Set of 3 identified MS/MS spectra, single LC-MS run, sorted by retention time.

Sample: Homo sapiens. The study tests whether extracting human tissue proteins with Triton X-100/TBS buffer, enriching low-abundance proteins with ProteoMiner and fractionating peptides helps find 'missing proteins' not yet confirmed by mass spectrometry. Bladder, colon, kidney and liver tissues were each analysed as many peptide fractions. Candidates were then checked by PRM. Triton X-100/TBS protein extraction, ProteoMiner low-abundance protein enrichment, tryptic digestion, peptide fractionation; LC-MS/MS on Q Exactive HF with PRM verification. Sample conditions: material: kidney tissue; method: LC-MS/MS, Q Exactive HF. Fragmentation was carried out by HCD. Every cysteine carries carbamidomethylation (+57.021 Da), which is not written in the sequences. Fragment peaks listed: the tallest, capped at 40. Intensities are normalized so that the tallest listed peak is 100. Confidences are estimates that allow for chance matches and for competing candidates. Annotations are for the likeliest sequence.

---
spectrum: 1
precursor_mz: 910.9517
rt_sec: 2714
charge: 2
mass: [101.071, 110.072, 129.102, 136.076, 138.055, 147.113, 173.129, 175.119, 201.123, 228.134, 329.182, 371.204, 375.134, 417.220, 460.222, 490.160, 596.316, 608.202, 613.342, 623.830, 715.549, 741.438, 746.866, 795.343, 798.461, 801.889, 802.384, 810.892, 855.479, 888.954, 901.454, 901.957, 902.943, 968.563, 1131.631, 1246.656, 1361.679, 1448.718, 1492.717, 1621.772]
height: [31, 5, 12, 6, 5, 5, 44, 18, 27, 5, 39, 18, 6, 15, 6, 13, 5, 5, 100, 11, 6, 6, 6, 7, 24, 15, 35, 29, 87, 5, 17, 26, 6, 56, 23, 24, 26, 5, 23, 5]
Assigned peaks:
* 175.119 = y1
* 417.220 = y3
* 613.342 = y5
* 741.438 = y6
* 798.461 = y7
* 855.479 = y8
* 968.563 = y9
* 1131.631 = y10
* 1246.656 = y11
* 623.830 = y11^2
* 1361.679 = y12
* 1492.717 = y13
* 746.866 = y13^2
* 810.892 = y14^2
* 201.123 = b2
* 329.182 = b3
* 460.222 = b4
* 596.316 = y5-NH3
* 801.889 = y14-H2O^2
* 802.384 = y14-NH3^2
* 173.129 = a2
* 228.134 = int VQ
* 375.134 = int QMD
* 490.160 = int QMDD
* 101.071 = Imm-Q
* 136.076 = Imm-Y
Peptide: TVQMDDYLGGKPVQNR, near certain, 99%
PTMs: none
Theoretical neutral mass: 1819.8887 Da
Precursor mass error: +0.1 ppm
Backbone bonds with an ion: 12 of 15
Neutral mass: 1819.889 Da

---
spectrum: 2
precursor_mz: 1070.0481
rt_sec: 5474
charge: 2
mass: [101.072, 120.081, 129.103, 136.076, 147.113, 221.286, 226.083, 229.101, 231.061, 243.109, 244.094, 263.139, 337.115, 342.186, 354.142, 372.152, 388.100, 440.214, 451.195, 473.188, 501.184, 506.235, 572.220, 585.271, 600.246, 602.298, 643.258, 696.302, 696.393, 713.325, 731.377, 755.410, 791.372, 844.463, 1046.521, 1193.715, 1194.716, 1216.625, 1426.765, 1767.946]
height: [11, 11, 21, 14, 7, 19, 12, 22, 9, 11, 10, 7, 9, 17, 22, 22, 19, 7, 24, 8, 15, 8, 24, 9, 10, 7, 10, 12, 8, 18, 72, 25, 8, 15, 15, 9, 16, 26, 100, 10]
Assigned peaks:
* 147.113 = y1
* 731.377 = y7
* 844.463 = y8
* 1046.521 = y10
* 1216.625 = y12
* 1426.765 = y14
* 1767.946 = y17
* 244.094 = b2
* 372.152 = b3
* 600.246 = b5
* 713.325 = b6
* 129.103 = y1-H2O
* 226.083 = b2-H2O
* 354.142 = b3-H2O
* 451.195 = b4-H2O
* 696.302 = b6-NH3
* 229.101 = int PM
* 243.109 = int NQ
* 342.186 = int PML
* 585.271 = int PGEAMV
* 101.072 = Imm-Q
Peptide: ENQPMLPIGLSDIPGEAMVK, very likely, 90%
PTMs: none
Theoretical neutral mass: 2138.0752 Da
Precursor mass error: +3.0 ppm
Backbone bonds with an ion: 9 of 19
Neutral mass: 2138.082 Da

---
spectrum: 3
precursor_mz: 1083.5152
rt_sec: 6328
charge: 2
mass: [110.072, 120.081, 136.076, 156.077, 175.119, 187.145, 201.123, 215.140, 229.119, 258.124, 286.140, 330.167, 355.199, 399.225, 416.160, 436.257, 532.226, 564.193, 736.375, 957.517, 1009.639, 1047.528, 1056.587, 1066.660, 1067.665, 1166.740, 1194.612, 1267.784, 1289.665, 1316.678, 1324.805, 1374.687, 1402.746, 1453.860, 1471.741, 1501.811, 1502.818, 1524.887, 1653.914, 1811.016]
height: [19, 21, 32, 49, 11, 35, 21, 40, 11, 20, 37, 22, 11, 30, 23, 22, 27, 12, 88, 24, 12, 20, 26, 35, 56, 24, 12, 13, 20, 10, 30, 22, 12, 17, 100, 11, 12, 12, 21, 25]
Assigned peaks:
* 156.077 = y1
* 416.160 = y3
* 1374.687 = y11
* 1471.741 = y12
* 736.375 = y12^2
* 215.140 = b2
* 330.167 = b3
* 532.226 = b5
* 187.145 = a2
* 201.123 = int LD-CO
* 229.119 = int LD
* 436.257 = int PPLQ
* 110.072 = Imm-H
* 120.081 = Imm-F
* 136.076 = Imm-Y
Peptide: TLDSDYPPLQQFFVVMEH, very likely, 90%
PTMs: none
Theoretical neutral mass: 2165.0139 Da
Precursor mass error: +0.9 ppm
Backbone bonds with an ion: 7 of 17
Neutral mass: 2165.016 Da